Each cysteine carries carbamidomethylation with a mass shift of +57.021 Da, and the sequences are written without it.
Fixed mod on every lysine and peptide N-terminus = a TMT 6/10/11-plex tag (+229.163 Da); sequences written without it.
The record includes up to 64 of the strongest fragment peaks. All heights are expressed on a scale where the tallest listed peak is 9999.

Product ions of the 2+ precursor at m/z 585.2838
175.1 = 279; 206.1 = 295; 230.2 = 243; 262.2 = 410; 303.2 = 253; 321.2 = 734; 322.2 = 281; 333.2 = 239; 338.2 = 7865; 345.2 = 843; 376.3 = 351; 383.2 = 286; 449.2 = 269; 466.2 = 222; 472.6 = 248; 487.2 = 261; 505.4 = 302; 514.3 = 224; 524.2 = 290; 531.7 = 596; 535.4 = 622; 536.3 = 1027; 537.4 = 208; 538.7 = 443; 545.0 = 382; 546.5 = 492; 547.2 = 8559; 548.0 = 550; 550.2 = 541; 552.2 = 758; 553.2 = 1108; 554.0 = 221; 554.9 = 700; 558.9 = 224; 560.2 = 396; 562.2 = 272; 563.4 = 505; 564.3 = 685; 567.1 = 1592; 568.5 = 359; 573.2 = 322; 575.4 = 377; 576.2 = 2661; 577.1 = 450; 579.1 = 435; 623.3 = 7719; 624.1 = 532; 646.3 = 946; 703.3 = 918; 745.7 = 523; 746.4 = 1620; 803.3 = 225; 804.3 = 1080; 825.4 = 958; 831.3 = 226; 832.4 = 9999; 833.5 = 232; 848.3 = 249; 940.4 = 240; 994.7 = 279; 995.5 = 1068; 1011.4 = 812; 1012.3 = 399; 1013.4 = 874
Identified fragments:
y1 +R: 175.1
y2 +Y: 338.2
y4 +GE: 524.2
y5 +V: 623.3
y7 +SD: 825.4
b1 +D: 345.2
b3 +SD: 547.2
b4 +V: 646.3
b5 +G: 703.3
b6 +E: 832.4
b7 +Y: 995.5
y2-17: 321.2
y3-18: 449.2
a6: 804.3
prec-18^2: 576.2
b6 isotope: 833.5
First choice: DSDVGEYR (prob. 0.98)
Modified residues: only the fixed ones | Molecular formula: C46[13C]4H77N12[15N]O19 | Precursor error: -2.8 ppm | Share of listed intensity explained: 66% | Bonds covered: 6 of 7 | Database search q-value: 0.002 | Peptide ends: one end was not made by the enzyme | Stretches of unproven order: S2-D3

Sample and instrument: The sample under study is from Rattus norvegicus. Sample conditions: strain: Han Wistar (RjHan:WI); time: 12 weeks on diet; diet: CDAA and CSAA animals mixed in one TMT plex. Digestion: trypsin. Fragmentation by CID; spectra measured on Orbitrap Fusion Lumos. Low-resolution MS/MS; allow 0.5 m/z on fragment masses.